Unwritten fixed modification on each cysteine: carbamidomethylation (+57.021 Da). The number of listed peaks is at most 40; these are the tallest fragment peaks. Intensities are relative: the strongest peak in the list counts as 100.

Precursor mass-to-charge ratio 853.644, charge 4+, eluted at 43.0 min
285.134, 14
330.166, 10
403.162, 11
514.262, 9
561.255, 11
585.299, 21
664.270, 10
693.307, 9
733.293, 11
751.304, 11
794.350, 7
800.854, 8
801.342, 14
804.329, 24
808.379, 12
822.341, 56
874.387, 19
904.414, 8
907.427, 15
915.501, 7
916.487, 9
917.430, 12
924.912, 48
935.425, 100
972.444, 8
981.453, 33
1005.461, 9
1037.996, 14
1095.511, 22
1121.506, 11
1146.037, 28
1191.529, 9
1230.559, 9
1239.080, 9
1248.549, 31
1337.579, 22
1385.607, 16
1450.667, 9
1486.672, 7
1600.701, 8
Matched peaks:
  514.262 y_4
  585.299 y_5 +A
  904.414 y_8 +GFD
  1005.461 y_9 +T
  1191.529 y_11 +GE
  1248.549 y_12 +G
  1385.607 y_13 +H
  693.307 y_13²⁺
  1600.701 y_15 +NT
  800.854 y_15²⁺
  874.387 y_16²⁺ +F
  924.912 y_17²⁺ +T
  981.453 y_18²⁺ +I
  1037.996 y_19²⁺ +L
  1095.511 y_20²⁺ +D
  1146.037 y_21²⁺ +T
  1239.080 y_22²⁺ +W
  285.134 b_2 +HF
  664.270 b_5 +TYD
  751.304 b_6 +S
  822.341 b_7 +A
  935.425 b_8 +L
  1121.506 b_9 +W
  561.255 b_9²⁺
  1337.579 b_11 +TD
  1450.667 b_12 +L
  972.444 y_18-H2O²⁺
  733.293 b_6-H2O
  804.329 b_7-H2O
  794.350 a_7
  907.427 a_8
  330.166 int TDL
  403.162 int WTD
Candidate: HFTYDSALWTDLITFNTHGGETGFDAHETK
Confidence: very strong, 99%
PTMs: none; Elemental formula: C154H215N39O50; Theoretical neutral mass: 3410.5480 Da; Explained intensity: 90%; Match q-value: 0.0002

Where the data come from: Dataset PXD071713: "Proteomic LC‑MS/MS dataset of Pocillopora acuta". Origin (species): Pocillopora acuta. Experimental condition: material: whole larvae (pool of 10); time: stage 4 settler. The sample was digested using trypsin. Fragment spectra were generated by HCD and measured on Q Exactive HF.